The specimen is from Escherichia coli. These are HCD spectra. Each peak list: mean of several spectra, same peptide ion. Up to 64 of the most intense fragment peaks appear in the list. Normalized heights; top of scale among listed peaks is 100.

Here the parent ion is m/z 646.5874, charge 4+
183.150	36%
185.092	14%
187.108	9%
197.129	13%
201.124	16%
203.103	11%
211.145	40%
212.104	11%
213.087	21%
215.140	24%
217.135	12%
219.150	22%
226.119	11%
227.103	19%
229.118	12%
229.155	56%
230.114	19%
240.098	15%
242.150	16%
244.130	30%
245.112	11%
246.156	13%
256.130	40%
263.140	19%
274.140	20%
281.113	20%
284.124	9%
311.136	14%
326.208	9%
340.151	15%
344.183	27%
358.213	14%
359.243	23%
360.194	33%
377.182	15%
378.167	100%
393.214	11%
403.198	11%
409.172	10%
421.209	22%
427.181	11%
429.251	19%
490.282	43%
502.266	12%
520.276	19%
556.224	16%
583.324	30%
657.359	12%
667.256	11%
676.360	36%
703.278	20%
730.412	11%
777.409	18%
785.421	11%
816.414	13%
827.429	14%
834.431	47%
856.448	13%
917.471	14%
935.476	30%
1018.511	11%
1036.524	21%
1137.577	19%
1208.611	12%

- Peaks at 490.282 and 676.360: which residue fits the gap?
  The match is tryptophan (W): gap 186.078, residue mass 186.079.

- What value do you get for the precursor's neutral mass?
  Taking the proton mass 1.00728 off the m/z and then multiplying by 4 gives 2582.320 Da.

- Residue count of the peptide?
  Residues: 24.

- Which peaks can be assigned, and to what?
  246.156 y2 +AR, 359.243 y3 +L, 490.282 y4 +M, 676.360 y5 +W, 777.409 y6 +T, 834.431 y7 +G, 935.476 y8 +T, 1036.524 y9 +T, 1137.577 y10 +T, 1208.611 y11 +A, 274.140 b3 +SSV, 421.209 b4 +F, 520.276 b5 +V, 730.412 b7 +PL, 816.414 y7-18, 917.471 y8-18, 1018.511 y9-18, 256.130 b3-18, 403.198 b4-18, 502.266 b5-18, 393.214 a4, 226.119 internal-AAT-18, 244.130 internal-AAT, 358.213 internal-PLF, 429.251 internal-PLFA, 657.359 internal-PLFAVE

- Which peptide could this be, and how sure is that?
    SSVFVPLFAVEQAATTTGTWMLAR | almost certain, 99%

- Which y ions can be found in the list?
  y2, y3, y4, y5, y6, y7, y8, y9, y10 and y11.